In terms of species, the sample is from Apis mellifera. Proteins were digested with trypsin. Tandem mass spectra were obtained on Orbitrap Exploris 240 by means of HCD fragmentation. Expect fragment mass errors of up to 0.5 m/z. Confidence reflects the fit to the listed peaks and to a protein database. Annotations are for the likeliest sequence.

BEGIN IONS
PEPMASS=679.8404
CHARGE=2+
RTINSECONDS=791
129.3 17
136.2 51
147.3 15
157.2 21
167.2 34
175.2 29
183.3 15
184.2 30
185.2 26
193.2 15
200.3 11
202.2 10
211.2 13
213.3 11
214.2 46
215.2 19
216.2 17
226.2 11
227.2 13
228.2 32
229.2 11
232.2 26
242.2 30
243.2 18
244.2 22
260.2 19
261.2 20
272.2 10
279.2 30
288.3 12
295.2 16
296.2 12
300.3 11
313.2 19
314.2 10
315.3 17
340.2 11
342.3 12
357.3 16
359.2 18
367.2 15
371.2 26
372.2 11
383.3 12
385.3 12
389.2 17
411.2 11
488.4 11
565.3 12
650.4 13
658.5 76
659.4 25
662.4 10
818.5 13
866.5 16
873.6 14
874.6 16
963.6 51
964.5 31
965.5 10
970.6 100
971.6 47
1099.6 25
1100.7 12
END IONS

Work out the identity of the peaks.
175.2 y(1) +R, 359.2 y(3) +IA, 658.5 y(6) +PTT, 873.6 y(8) +SQ, 970.6 y(9) +P, 1099.6 y(10) +E, 260.2 b(2) +QM, 389.2 b(3) +E, 157.2 y(1)-H2O, 228.2 y(2)-H2O, 342.3 y(3)-NH3, 242.2 b(2)-H2O, 371.2 b(3)-H2O, 232.2 a(2), 659.4 y(6) M+1, 971.6 y(9) M+1, 1100.7 y(10) M+1

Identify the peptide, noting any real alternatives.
{"QMEPSQPTTIAR": "99%"}

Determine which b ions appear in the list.
b2 and b3.